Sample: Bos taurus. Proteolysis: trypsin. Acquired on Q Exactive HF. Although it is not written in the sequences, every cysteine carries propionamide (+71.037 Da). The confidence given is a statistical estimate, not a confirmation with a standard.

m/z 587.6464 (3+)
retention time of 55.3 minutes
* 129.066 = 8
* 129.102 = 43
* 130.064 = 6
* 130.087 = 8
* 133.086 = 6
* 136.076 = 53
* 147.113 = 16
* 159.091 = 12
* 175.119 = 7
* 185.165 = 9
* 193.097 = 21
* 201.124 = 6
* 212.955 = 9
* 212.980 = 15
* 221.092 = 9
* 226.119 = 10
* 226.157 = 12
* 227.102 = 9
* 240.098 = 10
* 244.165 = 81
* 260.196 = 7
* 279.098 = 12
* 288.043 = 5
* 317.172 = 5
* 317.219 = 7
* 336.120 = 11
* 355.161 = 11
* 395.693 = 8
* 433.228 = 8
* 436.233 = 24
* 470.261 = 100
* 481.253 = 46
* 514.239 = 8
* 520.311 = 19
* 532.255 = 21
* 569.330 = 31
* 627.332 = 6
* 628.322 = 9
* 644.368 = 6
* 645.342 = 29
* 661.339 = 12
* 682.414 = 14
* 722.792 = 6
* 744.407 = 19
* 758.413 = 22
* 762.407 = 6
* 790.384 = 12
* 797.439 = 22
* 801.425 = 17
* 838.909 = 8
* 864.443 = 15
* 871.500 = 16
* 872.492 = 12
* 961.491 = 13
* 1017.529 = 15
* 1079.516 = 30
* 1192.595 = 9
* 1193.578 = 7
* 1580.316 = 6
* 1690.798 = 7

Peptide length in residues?
16 amino acid residues.

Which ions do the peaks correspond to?
* 147.113 = y1 +K
* 244.165 = y2 +P
* 470.261 = y4 +PE
* 569.330 = y5 +V
* 682.414 = y6 +L
* 797.439 = y7 +D
* 1017.529 = y9 +GY
* 532.255 = b5
* 645.342 = b6 +L
* 744.407 = b7 +V
* 801.425 = b8 +G
* 1079.516 = b10 +YD
* 1192.595 = b11 +L
* 129.102 = y1-18
* 130.087 = y1-17
* 226.157 = y2-18
* 514.239 = b5-18
* 627.332 = b6-18
* 193.097 = int GY-28
* 221.092 = int GY
* 227.102 = int PE
* 279.098 = int YD
* 336.120 = int GYD
* 136.076 = immonium Y

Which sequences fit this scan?
1) KGMNTLVGYDLVPEPK, 0.99
Apparently also in the isolation window: HQGLPQEVLNENLLR (3+), giving y1 175.119, b4 436.233, y5 644.368, b6 661.339, y6 758.413, b7 790.384, y7 871.500